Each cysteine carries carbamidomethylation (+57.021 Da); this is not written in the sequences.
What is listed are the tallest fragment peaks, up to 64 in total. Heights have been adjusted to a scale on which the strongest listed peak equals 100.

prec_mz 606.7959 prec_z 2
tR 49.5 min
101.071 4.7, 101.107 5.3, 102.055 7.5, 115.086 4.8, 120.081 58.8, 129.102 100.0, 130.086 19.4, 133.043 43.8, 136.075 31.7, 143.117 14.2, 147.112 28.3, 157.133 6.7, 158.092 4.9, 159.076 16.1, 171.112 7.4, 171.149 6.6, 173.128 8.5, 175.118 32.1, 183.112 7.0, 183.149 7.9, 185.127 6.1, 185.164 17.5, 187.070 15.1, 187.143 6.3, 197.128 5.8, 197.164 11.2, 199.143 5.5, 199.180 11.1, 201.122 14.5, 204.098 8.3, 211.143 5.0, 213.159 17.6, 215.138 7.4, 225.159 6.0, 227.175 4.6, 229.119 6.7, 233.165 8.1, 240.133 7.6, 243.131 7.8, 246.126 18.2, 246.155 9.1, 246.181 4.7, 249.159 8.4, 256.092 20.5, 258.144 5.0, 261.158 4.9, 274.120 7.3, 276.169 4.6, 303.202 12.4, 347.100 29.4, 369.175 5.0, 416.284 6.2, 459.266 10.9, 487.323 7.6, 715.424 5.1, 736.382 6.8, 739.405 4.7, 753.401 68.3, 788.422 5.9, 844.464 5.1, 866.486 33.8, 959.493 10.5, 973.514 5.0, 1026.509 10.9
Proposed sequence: DACLFFNVAR (very strong, 99%)
Mods: only the fixed ones
Elemental formula: C54H81N15O15S
Calculated monoisotopic mass: 1211.5757 Da
Precursor mass error: +1.3 ppm
Intensity explained: 37%
Cleavages seen: 6 of 9
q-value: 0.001
Observed mass: 1211.577 Da
Explained peaks:
175.118 y1
246.155 y2
459.266 y4
753.401 y6
866.486 y7
1026.509 y8
187.070 b2
347.100 b3
158.092 y1-NH3
159.076 a2
120.081 F immonium
133.043 C(cam) immonium

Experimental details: Experimental condition: organism: Homo sapiens; material: dental calculus; extract: EDTA demineralization, FASP tryptic digest. enzyme=trypsin. The experiment used Q Exactive HF as its mass spectrometer.